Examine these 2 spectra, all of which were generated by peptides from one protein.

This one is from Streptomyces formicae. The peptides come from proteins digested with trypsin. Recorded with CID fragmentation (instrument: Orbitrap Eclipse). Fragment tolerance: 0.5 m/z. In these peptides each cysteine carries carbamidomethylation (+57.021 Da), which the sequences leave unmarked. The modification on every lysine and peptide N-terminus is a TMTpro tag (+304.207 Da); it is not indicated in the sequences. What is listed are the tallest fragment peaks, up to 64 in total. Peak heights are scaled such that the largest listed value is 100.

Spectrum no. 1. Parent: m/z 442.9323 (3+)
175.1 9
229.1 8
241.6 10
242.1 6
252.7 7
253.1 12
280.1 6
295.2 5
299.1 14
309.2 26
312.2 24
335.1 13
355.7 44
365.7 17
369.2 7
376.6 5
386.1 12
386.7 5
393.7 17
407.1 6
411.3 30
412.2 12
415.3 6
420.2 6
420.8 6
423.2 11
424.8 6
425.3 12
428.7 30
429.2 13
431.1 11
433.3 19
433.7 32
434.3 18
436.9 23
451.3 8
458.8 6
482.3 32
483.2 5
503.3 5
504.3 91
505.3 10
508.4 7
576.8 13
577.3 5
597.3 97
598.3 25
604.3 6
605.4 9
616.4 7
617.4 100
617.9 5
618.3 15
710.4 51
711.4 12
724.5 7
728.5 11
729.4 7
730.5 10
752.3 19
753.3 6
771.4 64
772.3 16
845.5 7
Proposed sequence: QALLDAVHR
Certainty: 0.99
Runners-up: none found
Matched peaks:
175.1 9 y1
229.1 8 none
241.6 10 y4^2
242.1 6 none
252.7 7 none
253.1 12 none
280.1 6 none
295.2 5 y2-NH3
299.1 14 y5^2 or y8^3
309.2 26 none
312.2 24 y2
335.1 13 none
355.7 44 y6^2
365.7 17 b4^2
369.2 7 none
376.6 5 none
386.1 12 none
386.7 5 none
393.7 17 none
407.1 6 none
411.3 30 y3
412.2 12 none
415.3 6 none
420.2 6 none
420.8 6 none
423.2 11 b5^2
424.8 6 none
425.3 12 none
428.7 30 none
429.2 13 none
431.1 11 none
433.3 19 b1
433.7 32 none
434.3 18 none
436.9 23 prec-H2O^3
451.3 8 none
458.8 6 b6^2
482.3 32 y4
483.2 5 y4 iso1
503.3 5 none
504.3 91 b2
505.3 10 b2 iso1
508.4 7 b7^2
576.8 13 b8^2
577.3 5 none
597.3 97 y5
598.3 25 y5 iso1
604.3 6 none
605.4 9 none
616.4 7 none
617.4 100 b3
617.9 5 none
618.3 15 none
710.4 51 y6
711.4 12 y6 iso1
724.5 7 none
728.5 11 none
729.4 7 none
730.5 10 b4
752.3 19 none
753.3 6 none
771.4 64 none
772.3 16 none
845.5 7 b5

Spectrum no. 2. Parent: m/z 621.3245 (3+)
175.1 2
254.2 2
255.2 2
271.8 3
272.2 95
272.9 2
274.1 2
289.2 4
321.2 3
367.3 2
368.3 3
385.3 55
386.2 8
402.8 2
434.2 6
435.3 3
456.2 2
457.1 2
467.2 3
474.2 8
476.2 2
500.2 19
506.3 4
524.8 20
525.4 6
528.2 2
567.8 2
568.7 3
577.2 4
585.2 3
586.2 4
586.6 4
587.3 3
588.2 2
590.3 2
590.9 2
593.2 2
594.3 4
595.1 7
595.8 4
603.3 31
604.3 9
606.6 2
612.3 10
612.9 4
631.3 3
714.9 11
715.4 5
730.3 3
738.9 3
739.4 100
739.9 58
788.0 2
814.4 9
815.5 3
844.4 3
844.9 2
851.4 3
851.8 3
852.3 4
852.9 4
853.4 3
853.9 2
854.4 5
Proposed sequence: EVRDEDAAATDPLR
Certainty: 0.99
Runners-up: none found
Matched peaks:
175.1 2 y1
254.2 2 none
255.2 2 none
271.8 3 none
272.2 95 none
272.9 2 none
274.1 2 none
289.2 4 none
321.2 3 none
367.3 2 none
368.3 3 none
385.3 55 y3
386.2 8 y3 iso1
402.8 2 none
434.2 6 b1
435.3 3 none
456.2 2 none
457.1 2 none
467.2 3 none
474.2 8 none
476.2 2 none
500.2 19 y4
506.3 4 none
524.8 20 b6^2
525.4 6 none
528.2 2 none
567.8 2 none
568.7 3 none
577.2 4 none
585.2 3 none
586.2 4 none
586.6 4 none
587.3 3 none
588.2 2 none
590.3 2 none
590.9 2 none
593.2 2 none
594.3 4 none
595.1 7 none
595.8 4 none
603.3 31 none
604.3 9 none
606.6 2 none
612.3 10 none
612.9 4 none
631.3 3 none
714.9 11 y13^2
715.4 5 none
730.3 3 none
738.9 3 none
739.4 100 b11^2
739.9 58 none
788.0 2 none
814.4 9 y8
815.5 3 y8 iso1
844.4 3 none
844.9 2 none
851.4 3 none
851.8 3 none
852.3 4 none
852.9 4 none
853.4 3 none
853.9 2 none
854.4 5 none

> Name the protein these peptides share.
CHAT domain-containing protein (KY5_6297c, A0A291QIP4).